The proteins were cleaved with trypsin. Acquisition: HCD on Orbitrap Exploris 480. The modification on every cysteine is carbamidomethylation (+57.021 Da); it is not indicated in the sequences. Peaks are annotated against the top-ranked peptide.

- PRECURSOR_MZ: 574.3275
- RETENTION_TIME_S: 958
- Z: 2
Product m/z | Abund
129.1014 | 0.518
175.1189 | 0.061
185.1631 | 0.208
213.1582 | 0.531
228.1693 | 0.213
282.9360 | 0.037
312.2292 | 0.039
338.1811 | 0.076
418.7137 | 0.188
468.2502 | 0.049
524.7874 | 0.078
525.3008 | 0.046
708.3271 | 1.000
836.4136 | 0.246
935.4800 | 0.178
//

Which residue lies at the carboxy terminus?
Arginine, symbol R.

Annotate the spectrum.
- y1 +R, 175.12
- y2 +Y, 338.18
- y6, 708.33
- y7 +K, 836.41
- y7^2, 418.71
- y8 +V, 935.48
- y8^2, 468.25
- y9^2 +L, 524.79
- b2 +VL, 213.16
- b3 +V, 312.23
- a2, 185.16
- int(VK), 228.17

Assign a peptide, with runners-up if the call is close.
VLVKPSGEYR 99%

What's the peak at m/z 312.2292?
The peak at m/z 312.2292 is b3: the first 3 residues (VLV), charge 1+.

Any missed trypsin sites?
No site was missed.

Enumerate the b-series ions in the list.
b2 and b3.

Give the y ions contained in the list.
y1, y2, y6, y7, y8 and y9.